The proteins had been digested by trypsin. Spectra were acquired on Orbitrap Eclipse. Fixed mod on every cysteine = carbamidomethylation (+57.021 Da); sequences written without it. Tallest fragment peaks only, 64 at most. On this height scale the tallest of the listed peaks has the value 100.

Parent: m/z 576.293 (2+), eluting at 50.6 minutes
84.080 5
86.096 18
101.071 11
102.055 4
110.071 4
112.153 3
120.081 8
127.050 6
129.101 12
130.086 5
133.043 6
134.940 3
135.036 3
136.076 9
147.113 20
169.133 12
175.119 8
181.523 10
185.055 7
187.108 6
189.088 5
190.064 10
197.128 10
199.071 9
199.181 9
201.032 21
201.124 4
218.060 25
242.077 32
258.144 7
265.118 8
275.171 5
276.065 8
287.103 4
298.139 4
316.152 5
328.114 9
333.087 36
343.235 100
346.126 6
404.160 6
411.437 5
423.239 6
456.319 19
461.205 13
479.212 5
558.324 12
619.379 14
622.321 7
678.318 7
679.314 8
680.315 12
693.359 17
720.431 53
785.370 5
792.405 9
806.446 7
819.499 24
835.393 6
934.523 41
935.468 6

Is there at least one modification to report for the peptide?
No modifications to list.

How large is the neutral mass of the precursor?
1150.571 Da, which is the difference m/z − 1.00728 multiplied by 2.

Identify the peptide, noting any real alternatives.
GCDVTYLPVK [0.99]

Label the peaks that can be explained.
y1 at 147.113 | y3 at 343.235 | y4 at 456.319 | y5 at 619.379 | y6 at 720.431 | y7 at 819.499 | y8 at 934.523 | b2 at 218.060 | b3 at 333.087 | y1-18 at 129.101 | y1-17 at 130.086 | a2 at 190.064 | internal PV-28 at 169.133 | internal PV at 197.128 | internal VT at 201.124 | internal TY at 265.118 | internal CD at 276.065 | internal DVT-18 at 298.139 | internal DVT at 316.152 | internal DVTY at 479.212 | imm. K-17 at 84.080 | imm. L/I at 86.096 | imm. C(cam) at 133.043 | imm. Y at 136.076